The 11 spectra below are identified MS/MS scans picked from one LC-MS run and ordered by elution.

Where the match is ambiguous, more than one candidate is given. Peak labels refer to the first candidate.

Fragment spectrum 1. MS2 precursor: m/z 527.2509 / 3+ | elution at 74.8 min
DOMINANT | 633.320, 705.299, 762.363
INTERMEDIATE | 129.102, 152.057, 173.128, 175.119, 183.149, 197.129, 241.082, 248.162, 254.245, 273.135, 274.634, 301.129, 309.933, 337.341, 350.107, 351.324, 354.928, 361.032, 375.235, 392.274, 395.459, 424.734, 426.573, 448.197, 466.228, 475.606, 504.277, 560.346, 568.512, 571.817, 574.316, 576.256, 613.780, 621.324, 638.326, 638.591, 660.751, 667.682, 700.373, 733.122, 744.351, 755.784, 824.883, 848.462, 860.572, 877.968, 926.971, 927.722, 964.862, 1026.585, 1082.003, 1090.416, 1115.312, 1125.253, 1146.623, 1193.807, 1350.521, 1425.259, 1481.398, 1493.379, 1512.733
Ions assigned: y1 +R (175.119); y3 +SL (375.235); y4 +E (504.277); y5 +E (633.320); y6 +E (762.363); b2 +HY (301.129); b3 +F (448.197); b4 +Q (576.256); b5 +E (705.299); y6-18 (744.351); a2 (273.135)
Possible identities:
#1 HYFQELEEESLR - confident, 99%

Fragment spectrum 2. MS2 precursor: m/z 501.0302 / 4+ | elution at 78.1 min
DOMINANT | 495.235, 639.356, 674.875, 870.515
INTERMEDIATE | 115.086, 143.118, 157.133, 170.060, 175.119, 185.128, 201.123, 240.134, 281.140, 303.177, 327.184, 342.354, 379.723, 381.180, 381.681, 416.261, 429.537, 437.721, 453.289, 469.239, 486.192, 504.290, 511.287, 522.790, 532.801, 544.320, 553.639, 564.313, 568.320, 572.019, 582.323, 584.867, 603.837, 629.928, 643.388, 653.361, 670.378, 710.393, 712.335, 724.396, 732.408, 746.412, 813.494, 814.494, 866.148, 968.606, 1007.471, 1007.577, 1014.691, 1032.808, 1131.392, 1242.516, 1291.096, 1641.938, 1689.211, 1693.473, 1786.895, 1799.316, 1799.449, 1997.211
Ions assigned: y1 +R (175.119); y2 +Q (303.177); y3 +L (416.261); y4 +Q (544.320); y5 +V (643.388); y7 +AV (813.494); y8 +G (870.515); y9 +H (1007.577); y9^2+ (504.290); y10^2+ +G (532.801); y11^2+ +A (568.320); y12^2+ +A (603.837); y13^2+ +A (639.356); y14^2+ +A (674.875); y15^2+ +A (710.393); y18^3+ +PAA (553.639); b2 +LA (185.128); b6 (511.287); b7 +A (582.323); b8 +A (653.361); b9 +A (724.396); b7-18 (564.313); a2 (157.133); PAA internal (240.134)
Possible identities:
#1 LAASPAAAAAAAGHGAVVQLQR - confident, 99%

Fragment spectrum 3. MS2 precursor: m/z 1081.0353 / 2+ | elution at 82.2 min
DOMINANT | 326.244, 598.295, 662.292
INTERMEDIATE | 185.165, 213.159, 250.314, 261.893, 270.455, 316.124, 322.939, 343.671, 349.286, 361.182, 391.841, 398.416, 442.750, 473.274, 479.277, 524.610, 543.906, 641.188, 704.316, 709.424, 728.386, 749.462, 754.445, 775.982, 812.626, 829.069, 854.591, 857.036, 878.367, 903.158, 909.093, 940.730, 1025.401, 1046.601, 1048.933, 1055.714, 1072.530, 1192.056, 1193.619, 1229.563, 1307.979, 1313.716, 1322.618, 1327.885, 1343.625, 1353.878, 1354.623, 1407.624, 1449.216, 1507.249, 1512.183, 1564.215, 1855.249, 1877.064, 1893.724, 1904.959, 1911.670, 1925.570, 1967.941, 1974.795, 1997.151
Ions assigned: y3 +ADR (361.182); y6 +PGM[+15.9949] (662.292); y8 +TD (878.367); y9 +M[+15.9949] (1025.401); y13 (1407.624); y13^2+ (704.316); b2 +VI (213.159); b3 +L (326.244); b7 (754.445); y6-64 (598.295); y13-64 (1343.625); a2 (185.165); p-17^2+ (1072.530); NSN internal (316.124)
Possible identities:
#1 VILLNSNPATIM[+15.9949]TDPGM[+15.9949]ADR - fairly confident, 90%

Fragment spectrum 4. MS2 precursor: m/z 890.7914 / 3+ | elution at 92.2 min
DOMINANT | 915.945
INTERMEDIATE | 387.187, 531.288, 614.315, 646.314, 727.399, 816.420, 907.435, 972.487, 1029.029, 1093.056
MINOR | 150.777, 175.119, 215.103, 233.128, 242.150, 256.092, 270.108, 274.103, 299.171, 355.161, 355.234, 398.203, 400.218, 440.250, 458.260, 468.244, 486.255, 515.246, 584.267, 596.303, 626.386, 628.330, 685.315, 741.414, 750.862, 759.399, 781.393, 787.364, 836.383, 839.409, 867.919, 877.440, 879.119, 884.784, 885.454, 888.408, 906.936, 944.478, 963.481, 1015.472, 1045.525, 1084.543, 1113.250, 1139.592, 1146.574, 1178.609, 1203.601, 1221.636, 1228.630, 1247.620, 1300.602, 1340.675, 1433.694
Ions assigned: y1 +R (175.119); y5 (531.288); y6 +D (646.314); y7 +L (759.399); y8 +G (816.420); y9 +Q (944.478); y10 +T (1045.525); y11 +T (1146.574); y12 +T (1247.620); y14 +GE (1433.694); y15^2+ +K (781.393); y18^2+ +PGD (915.945); y19^2+ +L (972.487); y20^2+ +I (1029.029); y21^2+ +Q (1093.056); y24^2+ +TGL (1228.630); b2 +VD (215.103); b5 +TGL (486.255); b6 +Q (614.315); b7 +I (727.399); y18-18^2+ (906.936); y18-17^2+ (907.435); y19-18^2+ (963.481); y21-17^2+ (1084.543); b4-18 (355.161); b5-18 (468.244); b6-18 (596.303); a5 (458.260); p-18^3+ (884.784); LQ internal (242.150); DTG-18 internal (256.092); PGD internal (270.108); DTG internal (274.103); GLQ internal (299.171); LQI internal (355.234); DTGL internal (387.187); PGDK internal (398.203); TGLQ internal (400.218); PGDKGE internal (584.267)
Possible identities:
#1 VDTGLQILPGDKGETTTQGLDGLADR - confident, 99%

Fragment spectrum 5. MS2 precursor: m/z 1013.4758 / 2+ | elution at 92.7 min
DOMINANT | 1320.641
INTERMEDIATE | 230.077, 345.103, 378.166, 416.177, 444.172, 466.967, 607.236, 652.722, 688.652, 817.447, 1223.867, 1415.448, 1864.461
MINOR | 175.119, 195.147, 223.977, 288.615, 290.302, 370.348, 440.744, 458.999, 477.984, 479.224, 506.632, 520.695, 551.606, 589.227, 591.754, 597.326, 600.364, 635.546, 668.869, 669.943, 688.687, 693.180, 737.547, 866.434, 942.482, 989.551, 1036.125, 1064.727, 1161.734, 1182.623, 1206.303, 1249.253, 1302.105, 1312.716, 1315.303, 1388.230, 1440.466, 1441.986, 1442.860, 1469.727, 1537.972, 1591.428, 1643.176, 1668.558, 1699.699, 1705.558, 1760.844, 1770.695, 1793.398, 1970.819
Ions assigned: y1 +R (175.119); y7 (817.447); y11 (1320.641); b2 +ND (230.077); b3 +D (345.103); b4 +V (444.172); b5 +Y (607.236); y3-17 (416.177); b5-18 (589.227); DVY internal (378.166)
Possible identities:
#1 NDDVYVPQYDISLAEER - fairly confident, 90%

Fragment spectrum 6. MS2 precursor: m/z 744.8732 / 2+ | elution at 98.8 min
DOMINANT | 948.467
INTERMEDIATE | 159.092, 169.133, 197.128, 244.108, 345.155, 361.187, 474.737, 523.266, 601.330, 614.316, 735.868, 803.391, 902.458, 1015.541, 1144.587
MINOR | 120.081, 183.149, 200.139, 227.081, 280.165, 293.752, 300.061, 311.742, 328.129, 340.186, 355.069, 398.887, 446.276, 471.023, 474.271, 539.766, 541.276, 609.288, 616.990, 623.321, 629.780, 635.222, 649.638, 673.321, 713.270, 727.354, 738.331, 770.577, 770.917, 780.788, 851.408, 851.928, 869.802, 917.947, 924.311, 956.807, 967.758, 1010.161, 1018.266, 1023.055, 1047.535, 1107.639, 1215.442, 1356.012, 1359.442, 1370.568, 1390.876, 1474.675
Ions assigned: y5 (609.288); y6 +E (738.331); y7 +L (851.408); y8 +P (948.467); y8^2+ (474.737); y9 +V (1047.535); y10 +P (1144.587); y11^2+ +T (623.321); b2 +WG (244.108); b3 +T (345.155); b5 +PV (541.276); y11-18^2+ (614.316); b5-18 (523.266); p-18^2+ (735.868); PV-28 internal (169.133); PV internal (197.128); PLE internal (340.186); PLEGFE internal (673.321); Imm-F (120.081); Imm-W (159.092)
Possible identities:
#1 WGTPVPLEGFEEK - confident, 99%

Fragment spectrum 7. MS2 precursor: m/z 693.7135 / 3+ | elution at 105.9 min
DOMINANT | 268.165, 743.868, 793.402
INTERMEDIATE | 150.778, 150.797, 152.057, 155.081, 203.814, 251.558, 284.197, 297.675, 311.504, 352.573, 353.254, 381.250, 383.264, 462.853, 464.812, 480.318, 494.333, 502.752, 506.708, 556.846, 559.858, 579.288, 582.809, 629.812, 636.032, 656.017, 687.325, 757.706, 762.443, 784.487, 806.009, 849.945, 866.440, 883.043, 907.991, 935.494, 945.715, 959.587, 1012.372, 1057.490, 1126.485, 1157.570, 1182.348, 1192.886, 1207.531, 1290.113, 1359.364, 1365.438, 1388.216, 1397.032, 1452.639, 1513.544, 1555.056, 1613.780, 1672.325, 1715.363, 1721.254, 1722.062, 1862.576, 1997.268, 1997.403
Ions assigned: y7 (866.440); y10 +PGH (1157.570); y10^2+ (579.288); y11^2+ +T (629.812); y12^2+ +D (687.325); y13^2+ +I (743.868); y14^2+ +V (793.402); y15^2+ +L (849.945); y18^3+ +PGL (656.017); b3 +LPG (268.165); b4 +L (381.250); b5 +L (494.333); a4 (353.254); GLL internal (284.197); GLLV internal (383.264); PGLLV internal (480.318)
Possible identities:
#1 LPGLLVIDTPGHESFTNLR - fairly confident, 90%

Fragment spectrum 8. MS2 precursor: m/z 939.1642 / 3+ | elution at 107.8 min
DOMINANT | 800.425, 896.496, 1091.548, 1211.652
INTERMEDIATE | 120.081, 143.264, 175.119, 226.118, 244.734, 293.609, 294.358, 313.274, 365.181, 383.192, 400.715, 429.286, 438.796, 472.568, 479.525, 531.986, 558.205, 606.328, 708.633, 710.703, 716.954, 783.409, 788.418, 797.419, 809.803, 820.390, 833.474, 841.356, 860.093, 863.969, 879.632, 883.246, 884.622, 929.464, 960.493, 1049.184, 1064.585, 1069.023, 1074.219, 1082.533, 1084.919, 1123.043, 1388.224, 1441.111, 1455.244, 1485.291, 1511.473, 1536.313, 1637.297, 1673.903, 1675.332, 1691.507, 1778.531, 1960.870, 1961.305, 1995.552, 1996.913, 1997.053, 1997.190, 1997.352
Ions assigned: y1 +R (175.119); y7 (800.425); y7^2+ (400.715); y10 +GSF (1091.548); y18^2+ (960.493); b6 (783.409); b7 +L (896.496); b9 +PA (1064.585); b10 +F (1211.652); b10^2+ (606.328); b14-18^2+ (797.419); Imm-F (120.081)
Possible identities:
#1 REQQLQLPAFPTTTIGSFPQTAEVR - fairly confident, 90%

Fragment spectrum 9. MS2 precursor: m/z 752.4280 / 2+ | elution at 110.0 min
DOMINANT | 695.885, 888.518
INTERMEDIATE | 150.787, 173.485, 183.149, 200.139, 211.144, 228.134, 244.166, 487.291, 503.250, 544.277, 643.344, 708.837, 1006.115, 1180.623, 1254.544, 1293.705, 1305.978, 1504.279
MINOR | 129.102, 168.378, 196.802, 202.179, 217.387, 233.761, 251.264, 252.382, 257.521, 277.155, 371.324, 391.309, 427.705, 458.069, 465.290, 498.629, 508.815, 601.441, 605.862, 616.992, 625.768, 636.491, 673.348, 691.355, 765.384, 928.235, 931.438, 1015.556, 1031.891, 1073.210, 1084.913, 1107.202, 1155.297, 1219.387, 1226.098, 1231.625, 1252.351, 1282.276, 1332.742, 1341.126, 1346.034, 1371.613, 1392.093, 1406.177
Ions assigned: y8 (888.518); y10 +YE (1180.623); y11 +I (1293.705); y12^2+ +P (695.885); b2 +LP (211.144); b4 +IY (487.291); y1-18 (129.102); a2 (183.149); PIYE internal (503.250); PGLFE internal (544.277); PGLFEV internal (643.344)
Possible identities:
#1 LPIYEPGLFEVVK - fairly confident, 90%

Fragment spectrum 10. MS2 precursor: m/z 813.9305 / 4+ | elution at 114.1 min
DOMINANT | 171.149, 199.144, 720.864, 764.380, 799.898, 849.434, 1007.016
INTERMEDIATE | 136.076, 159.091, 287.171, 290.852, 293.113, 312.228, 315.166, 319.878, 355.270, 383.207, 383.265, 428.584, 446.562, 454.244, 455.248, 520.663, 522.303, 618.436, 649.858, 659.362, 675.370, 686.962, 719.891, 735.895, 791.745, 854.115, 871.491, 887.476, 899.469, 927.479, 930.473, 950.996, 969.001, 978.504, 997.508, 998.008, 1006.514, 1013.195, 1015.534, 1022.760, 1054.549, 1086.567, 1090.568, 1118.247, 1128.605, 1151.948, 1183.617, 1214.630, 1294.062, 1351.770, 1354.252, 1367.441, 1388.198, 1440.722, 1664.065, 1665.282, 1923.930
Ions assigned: y4 (522.303); y5 +H (659.362); y7 +EV (887.476); y8 +Q (1015.534); y9 +A (1086.567); y10 +Q (1214.630); y12 +PE (1440.722); y12^2+ (720.864); y13^2+ +S (764.380); y14^2+ +A (799.898); y15^2+ +V (849.434); y17^2+ +GV (927.479); y19^2+ +GT (1006.514); b2 +VV (199.144); b3 +L (312.228); b4 +A (383.265); b6 +YE (675.370); b8 +PV (871.491); b10 +WA (1128.605); y18-18^2+ (969.001); y19-17^2+ (998.008); y20-17^2+ (1054.549); a2 (171.149); a4 (355.270); YE internal (293.113); GTGV internal (315.166); PVW internal (383.207); PVWA internal (454.244); Imm-Y (136.076); Imm-W (159.091); y19^2+ iso1 (1007.016)
Possible identities:
#1 VVLAYEPVWAIGTGVVASPEQAQEVHAYLR - confident, 99%

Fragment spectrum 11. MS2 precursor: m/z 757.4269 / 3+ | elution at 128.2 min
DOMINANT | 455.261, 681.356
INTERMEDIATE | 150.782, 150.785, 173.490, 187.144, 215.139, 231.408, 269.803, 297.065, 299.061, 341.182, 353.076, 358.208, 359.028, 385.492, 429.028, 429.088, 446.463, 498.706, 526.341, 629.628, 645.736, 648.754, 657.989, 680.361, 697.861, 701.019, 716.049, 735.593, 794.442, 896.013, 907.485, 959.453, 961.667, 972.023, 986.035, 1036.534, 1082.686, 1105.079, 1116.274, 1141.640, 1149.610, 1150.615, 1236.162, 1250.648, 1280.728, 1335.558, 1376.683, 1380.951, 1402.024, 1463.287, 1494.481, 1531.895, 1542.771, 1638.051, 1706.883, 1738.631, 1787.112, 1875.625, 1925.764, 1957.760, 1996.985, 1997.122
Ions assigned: y3 +PNK (358.208); y4 +P (455.261); y6 +PE (681.356); y6^2+ (341.182); y7 +I (794.442); y10 +NEL (1150.615); y18^2+ (972.023); b2 +TI (215.139); a2 (187.144)
Possible identities:
#1 TILPPEAATLLNELIPEPPNK - fairly confident, 90%

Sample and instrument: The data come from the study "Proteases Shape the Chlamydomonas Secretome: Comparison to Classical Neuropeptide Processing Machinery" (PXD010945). The material is from Chlamydomonas reinhardtii. Sample conditions: material: soluble secretome of mating gametes; extract: SDS-PAGE gel slice, tryptic digest. Digestion was done with trypsin. The instrument was Orbitrap Fusion.